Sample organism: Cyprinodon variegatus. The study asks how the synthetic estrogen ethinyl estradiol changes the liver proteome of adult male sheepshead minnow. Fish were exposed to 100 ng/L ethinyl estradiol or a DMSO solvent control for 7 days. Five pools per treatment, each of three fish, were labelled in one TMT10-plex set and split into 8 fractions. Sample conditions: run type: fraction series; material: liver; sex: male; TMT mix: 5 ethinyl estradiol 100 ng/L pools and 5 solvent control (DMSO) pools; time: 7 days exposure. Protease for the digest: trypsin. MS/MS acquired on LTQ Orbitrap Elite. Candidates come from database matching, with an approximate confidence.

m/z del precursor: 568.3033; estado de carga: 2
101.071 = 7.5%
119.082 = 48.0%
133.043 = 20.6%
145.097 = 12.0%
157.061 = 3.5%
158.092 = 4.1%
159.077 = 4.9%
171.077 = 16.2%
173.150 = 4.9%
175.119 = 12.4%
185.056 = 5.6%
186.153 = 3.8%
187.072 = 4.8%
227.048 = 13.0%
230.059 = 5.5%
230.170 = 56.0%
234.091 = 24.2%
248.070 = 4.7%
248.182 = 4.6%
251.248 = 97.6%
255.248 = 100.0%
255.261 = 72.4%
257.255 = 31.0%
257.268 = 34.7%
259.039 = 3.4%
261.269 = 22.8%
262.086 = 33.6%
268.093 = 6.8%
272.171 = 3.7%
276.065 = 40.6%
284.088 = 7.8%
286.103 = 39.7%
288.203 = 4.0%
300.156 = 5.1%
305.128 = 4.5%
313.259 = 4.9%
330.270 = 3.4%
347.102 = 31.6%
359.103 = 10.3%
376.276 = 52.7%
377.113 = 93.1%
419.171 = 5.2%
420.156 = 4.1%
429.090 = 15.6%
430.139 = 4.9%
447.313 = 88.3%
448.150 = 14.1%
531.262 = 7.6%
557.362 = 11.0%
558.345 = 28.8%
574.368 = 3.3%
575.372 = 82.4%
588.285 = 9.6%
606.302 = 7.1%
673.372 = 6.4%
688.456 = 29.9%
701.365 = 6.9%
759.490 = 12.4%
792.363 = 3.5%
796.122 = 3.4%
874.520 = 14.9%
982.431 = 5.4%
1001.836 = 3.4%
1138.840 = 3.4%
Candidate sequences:
* TC(+57.02)DALQAK(+229.16) (prob. 0.99)
Formula: C44[13C]4H83N12[15N]O16S
Mass error: +1.3 ppm
Matched intensity: 47%
Backbone bonds with an ion: 6 of 7
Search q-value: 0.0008
Precursor neutral mass: 1134.592 Da
What each peak is:
| m/z | ion |
|---|---|
| 376.276 | y1 |
| 447.313 | y2 |
| 575.372 | y3 |
| 688.456 | y4 |
| 759.490 | y5 |
| 874.520 | y6 |
| 262.086 | b2 |
| 377.113 | b3 |
| 448.150 | b4 |
| 557.362 | y3-18 |
| 558.345 | y3-17 |
| 359.103 | b3-18 |
| 430.139 | b4-18 |
| 234.091 | a2 |
| 420.156 | a4 |
| 300.156 | int. DAL |
| 347.102 | int. C(+57.02)DA |
| 101.071 | imm. Q |
| 133.043 | imm. C(cam) |
| 230.170 | whole tag |